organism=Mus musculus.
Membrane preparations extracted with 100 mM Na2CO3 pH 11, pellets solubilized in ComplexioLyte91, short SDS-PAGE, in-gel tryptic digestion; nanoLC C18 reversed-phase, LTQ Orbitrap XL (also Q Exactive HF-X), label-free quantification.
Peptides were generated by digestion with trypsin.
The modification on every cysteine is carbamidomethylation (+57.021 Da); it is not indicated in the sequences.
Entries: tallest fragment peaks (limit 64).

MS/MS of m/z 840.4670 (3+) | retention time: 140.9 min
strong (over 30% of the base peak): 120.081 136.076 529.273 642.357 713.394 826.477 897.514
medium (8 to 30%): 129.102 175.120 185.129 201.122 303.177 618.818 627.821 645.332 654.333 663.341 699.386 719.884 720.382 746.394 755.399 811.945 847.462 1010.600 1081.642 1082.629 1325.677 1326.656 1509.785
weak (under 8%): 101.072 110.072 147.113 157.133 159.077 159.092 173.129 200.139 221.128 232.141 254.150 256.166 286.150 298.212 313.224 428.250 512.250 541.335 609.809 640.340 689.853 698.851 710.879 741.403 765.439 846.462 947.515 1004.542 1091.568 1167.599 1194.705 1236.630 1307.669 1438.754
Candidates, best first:
- KALDLGTFTGYSALALALALPEAGR (very high, 99%)
Monoisotopic mass: 2518.3795 Da | Intensity explained: 84% | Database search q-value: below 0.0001 | Protein: Catechol O-methyltransferase domain-containing protein 1 (Comtd1, Q8BIG7) | Residues: 105-129 | Species: Mus musculus | Stretches of unproven order: K1-A2, G6-T9, P21-E22
Interpreted peaks:
ion	m/z
imm F	120.081
imm Y	136.076
int(AL-CO)	157.133
int(GT)	159.077
y(1)	175.120
int(AL)	185.129
b(2)	200.139
y(2)	232.141
int(ALA)	256.166
y(3)-NH3	286.150
int(LAL)	298.212
y(3)	303.177
b(3)	313.224
b(4)	428.250
y(5)-NH3	512.250
y(5)	529.273
b(5)	541.335
b(12)-H2O 2+	618.818
b(12) 2+	627.821
y(6)	642.357
b(13)-H2O 2+	654.333
b(13) 2+	663.341
b(14)-H2O 2+	710.879
y(7)	713.394
b(14) 2+	719.884
b(14) 2+ 13C	720.382
b(15)-H2O 2+	746.394
b(15) 2+	755.399
b(16) 2+	811.945
y(8)	826.477
b(17) 2+	847.462
y(9)	897.514
b(9)	947.515
b(10)	1004.542
y(10)	1010.600
y(11)	1081.642
b(11)	1167.599
b(12)-H2O	1236.630
b(13)-H2O	1307.669
b(13)	1325.677
b(14)	1438.754
b(15)	1509.785